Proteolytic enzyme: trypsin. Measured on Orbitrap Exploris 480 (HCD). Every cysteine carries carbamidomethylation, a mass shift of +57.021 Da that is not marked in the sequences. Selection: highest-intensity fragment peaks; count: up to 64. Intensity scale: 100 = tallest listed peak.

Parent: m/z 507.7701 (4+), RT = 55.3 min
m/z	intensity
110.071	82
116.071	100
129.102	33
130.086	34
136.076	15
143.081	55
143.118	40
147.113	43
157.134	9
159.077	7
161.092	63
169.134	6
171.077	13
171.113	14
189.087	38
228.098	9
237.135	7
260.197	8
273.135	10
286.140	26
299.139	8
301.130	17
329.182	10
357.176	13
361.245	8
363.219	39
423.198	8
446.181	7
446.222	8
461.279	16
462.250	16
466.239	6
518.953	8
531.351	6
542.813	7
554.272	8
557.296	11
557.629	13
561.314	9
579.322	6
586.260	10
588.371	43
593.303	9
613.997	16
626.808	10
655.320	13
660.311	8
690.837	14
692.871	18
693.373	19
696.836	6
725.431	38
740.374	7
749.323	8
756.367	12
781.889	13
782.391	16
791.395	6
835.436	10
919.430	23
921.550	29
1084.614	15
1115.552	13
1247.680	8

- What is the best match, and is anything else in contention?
  #1 STGLDAVHYYPVHGAVTIK [99%]

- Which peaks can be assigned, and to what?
  * 110.071 = imm(H)
* 129.102 = y1-H2O+
* 130.086 = y1-NH3+
* 136.076 = imm(Y)
* 143.118 = internal GL-CO
* 147.113 = y1+
* 159.077 = internal TG
* 161.092 = a2+
* 171.077 = b2-H2O+
* 171.113 = internal GL
* 189.087 = b2+
* 228.098 = b3-H2O+
* 237.135 = internal VH
* 260.197 = y2+
* 273.135 = internal HY-CO
* 286.140 = internal GLD
* 301.130 = internal HY
* 329.182 = internal GAVT
* 357.176 = internal GLDA
* 361.245 = y3+
* 363.219 = y7++
* 423.198 = internal DAVH
* 461.279 = y9++
* 462.250 = y12+++
* 518.953 = y14+++
* 531.351 = y5+
* 542.813 = y10++
* 557.296 = y15+++
* 557.629 = y15+++ 13C
* 561.314 = internal PVHGAV
* 588.371 = y6+
* 613.997 = y17+++
* 692.871 = y12++
* 693.373 = y12++ 13C
* 725.431 = y7+
* 835.436 = y15++
* 921.550 = y9+
* 1084.614 = y10+
* 1247.680 = y11+

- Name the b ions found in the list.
  b2.

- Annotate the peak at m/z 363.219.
  The ion observed at m/z 363.219 is y7++. It represents the last 7 residues (HGAVTIK), charge 2+.

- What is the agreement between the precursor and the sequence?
  Expected m/z 507.7692; deviation +1.8 ppm.